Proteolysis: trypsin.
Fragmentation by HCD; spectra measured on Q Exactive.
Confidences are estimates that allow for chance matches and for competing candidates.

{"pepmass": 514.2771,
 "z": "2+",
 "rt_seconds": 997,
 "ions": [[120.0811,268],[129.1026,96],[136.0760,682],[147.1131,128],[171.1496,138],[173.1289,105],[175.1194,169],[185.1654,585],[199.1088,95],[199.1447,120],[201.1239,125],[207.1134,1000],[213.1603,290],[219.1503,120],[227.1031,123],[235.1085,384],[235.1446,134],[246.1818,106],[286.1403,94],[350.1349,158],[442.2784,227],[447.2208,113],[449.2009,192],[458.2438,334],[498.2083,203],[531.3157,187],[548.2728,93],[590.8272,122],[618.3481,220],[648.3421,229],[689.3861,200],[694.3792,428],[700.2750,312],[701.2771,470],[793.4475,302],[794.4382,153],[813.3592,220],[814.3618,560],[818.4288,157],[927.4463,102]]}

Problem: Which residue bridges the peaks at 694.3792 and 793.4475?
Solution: The distance between the peaks is 99.0683, which fits the residue mass of valine (V), 99.0684.

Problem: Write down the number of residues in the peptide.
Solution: It has 9 residues.

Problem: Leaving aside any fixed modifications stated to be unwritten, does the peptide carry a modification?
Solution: The answer is no.

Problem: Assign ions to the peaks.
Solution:
y1 +K: 147.1131
y2 +V: 246.1818
y5 +GEV: 531.3157
y6 +Y: 694.3792
y7 +V: 793.4475
b2 +AY: 235.1085
y1-H2O: 129.1026
a2: 207.1134
internal GEV: 286.1403
internal YGE: 350.1349
internal VYGE: 449.2009
imm Y: 136.0760

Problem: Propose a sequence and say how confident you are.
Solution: AYVYGEVVK (confidence 0.99)

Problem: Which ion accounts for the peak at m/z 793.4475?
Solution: The peak at m/z 793.4475 is assigned to y7, which represents the last 7 residues (VYGEVVK), charge 1+.

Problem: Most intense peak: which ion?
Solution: mz=207.1134; ion=a2; description=the first 2 residues (AY), charge 1+, minus CO